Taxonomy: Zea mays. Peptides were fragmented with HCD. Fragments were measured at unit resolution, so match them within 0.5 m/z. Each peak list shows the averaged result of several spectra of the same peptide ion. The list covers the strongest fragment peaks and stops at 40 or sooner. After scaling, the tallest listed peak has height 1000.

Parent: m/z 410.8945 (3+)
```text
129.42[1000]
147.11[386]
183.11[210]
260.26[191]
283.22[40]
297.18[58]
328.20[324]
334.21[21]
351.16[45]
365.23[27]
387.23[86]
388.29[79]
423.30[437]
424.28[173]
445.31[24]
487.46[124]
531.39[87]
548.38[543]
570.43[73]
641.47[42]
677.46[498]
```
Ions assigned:
147.11  y1
548.38  y5
677.46  y6
328.20  b3
531.39  y5-NH3
183.11  b2-NH3
423.30  b4-H2O
Possible peptides:
1) QAQILESEGKK - 90%
Mods: none
Calculated mass: 1229.6616 Da
Share of listed intensity explained: 56%
Order not fixed by the main ion series: Q1-Q3, S7-K10